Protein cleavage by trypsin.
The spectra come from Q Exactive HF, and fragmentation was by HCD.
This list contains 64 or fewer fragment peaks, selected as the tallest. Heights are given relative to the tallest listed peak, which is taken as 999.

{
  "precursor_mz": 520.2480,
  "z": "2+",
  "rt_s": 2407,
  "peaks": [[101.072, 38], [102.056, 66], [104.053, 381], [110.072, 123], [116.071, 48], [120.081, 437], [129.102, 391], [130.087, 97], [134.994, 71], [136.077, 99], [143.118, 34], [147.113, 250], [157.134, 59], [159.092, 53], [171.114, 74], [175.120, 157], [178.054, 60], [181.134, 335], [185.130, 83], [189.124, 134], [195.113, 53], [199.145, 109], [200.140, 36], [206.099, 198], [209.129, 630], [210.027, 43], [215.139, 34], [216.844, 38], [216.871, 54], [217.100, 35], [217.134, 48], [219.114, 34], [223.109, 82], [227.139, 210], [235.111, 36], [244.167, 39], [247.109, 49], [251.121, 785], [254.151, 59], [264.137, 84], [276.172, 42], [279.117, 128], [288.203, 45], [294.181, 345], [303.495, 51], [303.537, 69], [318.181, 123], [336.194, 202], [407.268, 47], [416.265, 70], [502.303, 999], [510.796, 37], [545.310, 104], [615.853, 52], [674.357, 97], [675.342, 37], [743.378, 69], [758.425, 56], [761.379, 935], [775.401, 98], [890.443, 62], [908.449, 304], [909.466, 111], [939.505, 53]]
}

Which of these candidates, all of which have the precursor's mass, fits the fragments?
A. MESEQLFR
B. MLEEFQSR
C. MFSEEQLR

The answer is C. Count of matched b and y ions: 2 for A, 2 for B and 8 for C.

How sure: 0.99
Fragment annotation: y6 (761.379), a2 (251.121), imm(F) (120.081), imm(M) (104.053), y7 (908.449), y1 (175.120), b2 (279.117), y4 (545.310), y5 (674.357), y3 (416.265), y6-18 (743.378), imm(E) (102.056), y7-18 (890.443), y2 (288.203), imm(Q) (101.072)